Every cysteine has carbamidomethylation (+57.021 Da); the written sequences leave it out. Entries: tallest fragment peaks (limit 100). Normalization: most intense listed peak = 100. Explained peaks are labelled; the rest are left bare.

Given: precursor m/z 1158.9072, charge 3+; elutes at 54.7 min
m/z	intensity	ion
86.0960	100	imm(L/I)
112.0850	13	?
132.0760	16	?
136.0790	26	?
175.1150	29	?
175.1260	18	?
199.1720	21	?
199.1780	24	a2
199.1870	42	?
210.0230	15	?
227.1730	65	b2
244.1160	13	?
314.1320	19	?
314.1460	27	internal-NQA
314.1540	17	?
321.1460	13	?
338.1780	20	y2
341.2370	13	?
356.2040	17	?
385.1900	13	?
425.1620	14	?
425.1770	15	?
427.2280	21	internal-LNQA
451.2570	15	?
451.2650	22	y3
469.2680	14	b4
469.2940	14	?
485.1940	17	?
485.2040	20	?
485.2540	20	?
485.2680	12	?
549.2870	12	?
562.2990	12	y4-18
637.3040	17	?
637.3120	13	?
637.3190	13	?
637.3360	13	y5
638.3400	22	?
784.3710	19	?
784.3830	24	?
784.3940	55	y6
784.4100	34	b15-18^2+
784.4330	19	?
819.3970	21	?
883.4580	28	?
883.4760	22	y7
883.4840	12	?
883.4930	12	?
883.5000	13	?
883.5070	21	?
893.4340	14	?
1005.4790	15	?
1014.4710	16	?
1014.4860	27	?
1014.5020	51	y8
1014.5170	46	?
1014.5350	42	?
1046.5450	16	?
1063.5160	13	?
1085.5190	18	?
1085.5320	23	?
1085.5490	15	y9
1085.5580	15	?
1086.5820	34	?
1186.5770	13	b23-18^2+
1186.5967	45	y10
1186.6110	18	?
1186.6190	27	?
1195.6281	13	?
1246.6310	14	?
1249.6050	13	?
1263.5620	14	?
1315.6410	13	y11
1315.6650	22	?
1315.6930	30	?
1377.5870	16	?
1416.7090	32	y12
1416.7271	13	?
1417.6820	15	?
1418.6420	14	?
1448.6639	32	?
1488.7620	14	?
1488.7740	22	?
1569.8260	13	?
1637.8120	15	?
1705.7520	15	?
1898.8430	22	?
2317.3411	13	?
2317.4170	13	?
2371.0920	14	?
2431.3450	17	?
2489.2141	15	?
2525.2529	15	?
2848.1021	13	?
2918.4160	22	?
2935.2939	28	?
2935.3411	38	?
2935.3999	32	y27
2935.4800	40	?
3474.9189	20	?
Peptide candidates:
- ILNQAGGAEIARYDLSEDAATETAMVFGELYR	0.90
Modified residues: none; Chemical formula: C151H236N40O52S; Mass error: +6.5 ppm; Explained intensity: 29%; Cleavages seen: 13 of 31; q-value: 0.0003; Residues whose order the peaks leave open: N3-Q4, G6-A20, G28-E29, Y31-R32

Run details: organism=Streptomyces globisporus. Experimental condition: strain: M1 (rhizosphere isolate); material: mycelium (intracellular proteins); time: 3 days; extract: tryptic/Lys-C peptides of TCA-precipitated protein. Digestion was done with trypsin. Recorded on TripleTOF 5600.